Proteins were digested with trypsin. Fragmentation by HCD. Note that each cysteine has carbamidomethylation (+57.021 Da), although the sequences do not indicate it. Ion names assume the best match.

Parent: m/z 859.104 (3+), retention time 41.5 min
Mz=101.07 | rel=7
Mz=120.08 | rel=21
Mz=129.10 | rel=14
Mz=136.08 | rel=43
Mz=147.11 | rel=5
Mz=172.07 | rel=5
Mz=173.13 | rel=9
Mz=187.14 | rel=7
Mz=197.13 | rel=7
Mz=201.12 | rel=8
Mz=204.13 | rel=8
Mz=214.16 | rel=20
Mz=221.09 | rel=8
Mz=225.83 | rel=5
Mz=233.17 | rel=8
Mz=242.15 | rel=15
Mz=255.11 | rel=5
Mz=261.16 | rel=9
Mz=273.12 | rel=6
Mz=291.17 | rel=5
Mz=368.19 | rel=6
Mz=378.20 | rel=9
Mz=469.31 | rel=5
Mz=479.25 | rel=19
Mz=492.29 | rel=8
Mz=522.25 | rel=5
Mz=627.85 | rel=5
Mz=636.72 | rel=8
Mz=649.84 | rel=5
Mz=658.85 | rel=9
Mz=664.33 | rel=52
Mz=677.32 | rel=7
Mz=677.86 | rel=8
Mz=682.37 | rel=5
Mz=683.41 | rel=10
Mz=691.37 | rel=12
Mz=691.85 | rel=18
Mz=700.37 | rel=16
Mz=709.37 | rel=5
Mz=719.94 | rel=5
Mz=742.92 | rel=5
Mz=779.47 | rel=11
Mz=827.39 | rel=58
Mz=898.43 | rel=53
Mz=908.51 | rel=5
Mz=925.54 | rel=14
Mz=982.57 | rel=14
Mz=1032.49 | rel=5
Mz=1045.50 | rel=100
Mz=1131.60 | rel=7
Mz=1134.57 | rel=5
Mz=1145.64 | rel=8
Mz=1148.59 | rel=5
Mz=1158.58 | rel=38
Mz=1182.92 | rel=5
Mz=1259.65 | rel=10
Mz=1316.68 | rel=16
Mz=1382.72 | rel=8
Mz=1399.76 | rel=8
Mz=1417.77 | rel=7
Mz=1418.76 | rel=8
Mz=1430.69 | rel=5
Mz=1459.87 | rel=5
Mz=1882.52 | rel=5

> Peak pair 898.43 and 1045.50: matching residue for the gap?
Peak-to-peak difference 147.07; matches phenylalanine (F), residue mass 147.07.

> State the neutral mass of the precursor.
The neutral mass is 2574.290 Da, from (m/z − 1.00728) × 3.

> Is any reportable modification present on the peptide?
None.

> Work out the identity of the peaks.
{"147.11": "y1 +K", "204.13": "y2 +G", "291.17": "y3 +S", "378.20": "y4 +S", "479.25": "y5 +T", "664.33": "y7 +GQ", "827.39": "y8 +Y", "898.43": "y9 +A", "1045.50": "y10 +F", "1158.58": "y11 +I", "1430.69": "y14 +NGT", "242.15": "b2 +QI", "469.31": "b4 +VK", "683.41": "b6 +DV", "925.54": "b8 +LE", "982.57": "b9 +G", "1259.65": "b11 +YN", "1316.68": "b12 +G", "658.85": "b12++", "709.37": "b13++ +T", "129.10": "y1-H2O", "779.47": "b7-NH3", "908.51": "b8-NH3", "649.84": "b12-H2O++", "700.37": "b13-H2O++", "1134.57": "b21-NH3++", "101.07": "a1", "214.16": "a2", "172.07": "NG internal", "221.09": "GY internal", "233.17": "IF-CO internal", "255.11": "NGT-H2O internal", "261.16": "IF internal", "273.12": "NGT internal", "120.08": "F immonium", "136.08": "Y immonium"}

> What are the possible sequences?
QIVKDVLEGYNGTIFAYGQTSSGK
Probability: 0.99
Other candidates: none found

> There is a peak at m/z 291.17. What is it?
The peak at m/z 291.17 is assigned to y3, which represents the last 3 residues (SGK), charge 1+.

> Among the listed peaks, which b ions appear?
b2, b4, b6, b8, b9, b11, b12 and b13.

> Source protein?
Kinesin heavy chain isoform 5C (KIF5C, O60282), residues 69 to 92.